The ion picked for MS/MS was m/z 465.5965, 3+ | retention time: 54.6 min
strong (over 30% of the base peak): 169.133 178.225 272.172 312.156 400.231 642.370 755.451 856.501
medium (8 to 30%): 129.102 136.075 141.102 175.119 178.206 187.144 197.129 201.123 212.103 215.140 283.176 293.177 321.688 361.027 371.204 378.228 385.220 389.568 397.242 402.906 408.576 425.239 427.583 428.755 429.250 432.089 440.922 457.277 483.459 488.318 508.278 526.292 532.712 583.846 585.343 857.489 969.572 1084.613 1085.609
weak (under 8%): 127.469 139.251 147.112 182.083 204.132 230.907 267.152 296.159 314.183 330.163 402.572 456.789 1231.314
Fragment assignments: 175.119 is y1 +R | 272.172 is y2 +P | 400.231 is y3 +Q | 642.370 is y4 +K[+114.0429] | 321.688 is y4^2+ | 755.451 is y5 +L | 378.228 is y5^2+ | 856.501 is y6 +T | 428.755 is y6^2+ | 1084.613 is y8 +DL | 427.583 is y10^3+ +PV | 212.103 is b3 +GGP | 169.133 is PV-CO internal | 187.144 is LT-CO internal | 197.129 is PV internal | 215.140 is LT internal | 312.156 is PVD internal | 371.204 is K[+114.0429]Q internal | 425.239 is PVDL internal | 457.277 is TLK[+114.0429] internal | 526.292 is PVDLT internal | 1085.609 is y8 isotope
Shortlist: {"GGPVDLTLK[+114.0429]QPR": "99%"}
Chemical formula: C60H103N19O19
Calculated mass: 1393.7678 Da
Matched intensity: 60%
Cleavages seen: 9 of 11
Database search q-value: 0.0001
Observed mass: 1393.768 Da
Residues whose order the peaks leave open: D5-L6

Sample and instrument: organism=Homo sapiens. The sample: strain: HEK293T; material: cells; extract: K-ε-GG ubiquitin remnant peptide enrichment. The digestion used trypsin. The fragmentation method was HCD, and the measurements were made on Orbitrap Fusion Lumos.